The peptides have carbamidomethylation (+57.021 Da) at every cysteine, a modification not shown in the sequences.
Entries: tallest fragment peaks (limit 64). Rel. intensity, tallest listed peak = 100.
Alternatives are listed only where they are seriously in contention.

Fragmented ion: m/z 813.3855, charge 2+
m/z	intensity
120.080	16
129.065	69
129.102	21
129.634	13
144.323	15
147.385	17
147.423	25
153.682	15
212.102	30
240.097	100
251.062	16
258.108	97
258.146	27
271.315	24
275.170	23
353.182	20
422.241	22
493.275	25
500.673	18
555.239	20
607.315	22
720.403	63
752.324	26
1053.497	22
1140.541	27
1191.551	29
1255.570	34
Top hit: EQLDSWM(ox)LNAFQK
Confidence: very high
Modified residues: oxidation on M7; Molecular formula: C72H108N18O23S; Monoisotopic mass: 1624.7555 Da; Precursor mass error: +0.6 ppm; Matched intensity: 62%; Cleavages seen: 8 of 12; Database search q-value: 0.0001; Neutral mass: 1624.756 Da
Labelled peaks:
120.080,Imm-F
129.102,y1-18
240.097,b2-18
258.108,b2
258.146,y2-17
275.170,y2
353.182,b3-18
422.241,y3
493.275,y4
555.239,b5-18
607.315,y5
720.403,y6
1140.541,y9
1255.570,y10

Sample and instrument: The study covers Spodoptera frugiperda and Trichoplusia ni. Peptides were produced with trypsin as the protease. Fragments with a clear isotope pattern were recalculated as singly charged ions.